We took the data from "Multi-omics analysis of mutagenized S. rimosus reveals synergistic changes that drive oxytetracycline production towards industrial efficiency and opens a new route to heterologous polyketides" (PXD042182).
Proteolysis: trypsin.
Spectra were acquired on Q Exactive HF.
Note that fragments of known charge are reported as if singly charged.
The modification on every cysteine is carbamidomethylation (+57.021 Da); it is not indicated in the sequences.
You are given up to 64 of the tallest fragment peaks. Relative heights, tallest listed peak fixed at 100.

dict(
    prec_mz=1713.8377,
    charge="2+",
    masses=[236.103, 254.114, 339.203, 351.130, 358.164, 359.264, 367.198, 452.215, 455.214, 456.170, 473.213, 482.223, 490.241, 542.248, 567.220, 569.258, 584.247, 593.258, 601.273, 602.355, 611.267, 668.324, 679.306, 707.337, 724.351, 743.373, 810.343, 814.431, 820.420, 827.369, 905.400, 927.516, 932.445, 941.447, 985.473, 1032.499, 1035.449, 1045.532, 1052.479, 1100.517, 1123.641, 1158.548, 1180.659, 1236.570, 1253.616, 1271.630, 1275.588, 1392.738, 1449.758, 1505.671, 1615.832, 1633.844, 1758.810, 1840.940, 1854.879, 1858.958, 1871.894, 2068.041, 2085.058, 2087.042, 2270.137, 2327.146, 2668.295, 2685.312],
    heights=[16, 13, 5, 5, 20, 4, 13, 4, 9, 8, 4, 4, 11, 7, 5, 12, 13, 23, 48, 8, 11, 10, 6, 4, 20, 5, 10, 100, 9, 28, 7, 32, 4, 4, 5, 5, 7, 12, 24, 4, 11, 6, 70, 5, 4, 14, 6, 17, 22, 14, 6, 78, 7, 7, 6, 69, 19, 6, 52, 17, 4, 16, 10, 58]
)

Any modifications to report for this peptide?
Yes, report acetylation on the N-terminus.

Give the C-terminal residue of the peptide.
Lysine, i.e. K.

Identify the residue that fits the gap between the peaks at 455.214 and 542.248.
Spacing 87.034 -> serine (S), residue mass 87.032.

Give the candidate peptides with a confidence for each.
(+42.01)-SIDPSSIPNFGGQPEPQPSGPDGPVLPDQDLVK [high]

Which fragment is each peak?
| m/z | ion |
|---|---|
| 359.264 | y3 |
| 602.355 | y5 |
| 814.431 | y7 |
| 927.516 | y8 |
| 1123.641 | y10 |
| 1180.659 | y11 |
| 1392.738 | y13 |
| 1449.758 | y14 |
| 1633.844 | y16 |
| 1858.958 | y18 |
| 2085.058 | y20 |
| 2270.137 | y22 |
| 2327.146 | y23 |
| 2685.312 | y26 |
| 358.164 | b3 |
| 455.214 | b4 |
| 542.248 | b5 |
| 1100.517 | b10 |
| 1615.832 | y16-H2O |
| 1840.940 | y18-H2O |
| 2068.041 | y20-NH3 |
| 2668.295 | y26-NH3 |
| 611.267 | b6-H2O |
| 724.351 | b7-H2O |
| 452.215 | int(QPEP) |
| 456.170 | int(PDQD) |
| 473.213 | int(PNFGG) |
| 569.258 | int(PDQDL) |
| 601.273 | int(PNFGGQ) |
| 668.324 | int(PDQDLV) |

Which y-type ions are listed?
y3, y5, y7, y8, y10, y11, y13, y14, y16, y18, y20, y22, y23 and y26.